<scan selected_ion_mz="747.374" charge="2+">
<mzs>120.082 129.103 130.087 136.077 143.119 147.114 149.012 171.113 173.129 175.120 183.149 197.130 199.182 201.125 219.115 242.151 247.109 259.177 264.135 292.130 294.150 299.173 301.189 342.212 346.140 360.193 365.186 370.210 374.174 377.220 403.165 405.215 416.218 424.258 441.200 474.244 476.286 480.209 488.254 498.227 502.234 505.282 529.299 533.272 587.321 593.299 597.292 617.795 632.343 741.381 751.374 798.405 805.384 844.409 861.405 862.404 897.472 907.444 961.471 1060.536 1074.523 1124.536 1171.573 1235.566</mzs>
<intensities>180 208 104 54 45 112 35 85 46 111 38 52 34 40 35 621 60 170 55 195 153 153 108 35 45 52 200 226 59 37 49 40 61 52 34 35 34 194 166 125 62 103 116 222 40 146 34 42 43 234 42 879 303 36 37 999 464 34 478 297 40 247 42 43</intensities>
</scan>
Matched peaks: 147.114 = y1, 294.150 = y2, 365.186 = y3, 480.209 = y4, 593.299 = y5, 805.384 = y7, 862.404 = y8, 961.471 = y9, 1124.536 = y10, 242.151 = b3, 370.210 = b4, 533.272 = b5, 632.343 = b6, 129.103 = y1-H2O, 130.087 = y1-NH3, 301.189 = y3-CH4SO, 416.218 = y4-CH4SO, 529.299 = y5-CH4SO, 741.381 = y7-CH4SO, 798.405 = y8-CH4SO, 897.472 = y9-CH4SO, 1060.536 = y10-CH4SO, 1235.566 = y11-NH3, 617.795 = y11-H2O^2+, 505.282 = a5, 143.119 = int GL-CO, 171.113 = int GL, 264.135 = int QY-CO, 292.130 = int QY, 299.173 = int GLQ, 405.215 = int LQY, 441.200 = int PDLD, 136.077 = imm. Y
Peptide: AGLQYVGPDLDAM[Oxidation]K
Confidence in the match: high, 99%
Close rivals: none close
Modified residues: oxidation on M13
Calculated monoisotopic mass: 1492.7232 Da
Backbone bonds with an ion: 10 of 13
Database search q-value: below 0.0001
Observed mass: 1492.733 Da

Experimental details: Origin (species): Arabidopsis thaliana. The protease used was trypsin. The experiment used Q Exactive as its mass spectrometer.